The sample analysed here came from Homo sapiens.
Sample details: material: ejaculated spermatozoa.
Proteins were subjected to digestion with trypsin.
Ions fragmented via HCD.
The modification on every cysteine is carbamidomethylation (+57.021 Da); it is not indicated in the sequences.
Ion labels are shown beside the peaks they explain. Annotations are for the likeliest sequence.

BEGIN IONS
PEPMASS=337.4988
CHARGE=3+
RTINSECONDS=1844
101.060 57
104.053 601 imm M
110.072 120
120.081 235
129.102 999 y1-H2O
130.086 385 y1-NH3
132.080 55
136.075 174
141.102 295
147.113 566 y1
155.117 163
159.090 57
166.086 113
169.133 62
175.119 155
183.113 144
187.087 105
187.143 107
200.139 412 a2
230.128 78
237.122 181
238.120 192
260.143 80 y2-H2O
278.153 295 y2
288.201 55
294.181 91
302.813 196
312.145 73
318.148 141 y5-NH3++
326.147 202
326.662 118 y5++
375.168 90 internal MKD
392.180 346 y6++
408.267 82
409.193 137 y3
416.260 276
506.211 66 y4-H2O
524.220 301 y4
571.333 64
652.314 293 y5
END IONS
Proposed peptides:
1. NIMKDMMK: secure, 99%
Mods: none; Molecular formula: C41H75N11O12S3; Calculated monoisotopic mass: 1009.4759 Da; Error: -1.3 ppm; Bonds covered: 6 of 7; From protein: Polyamine-modulated factor 1-binding protein 1 (PMFBP1, Q8TBY8); Protein positions: 345-352; Measured neutral mass: 1009.475 Da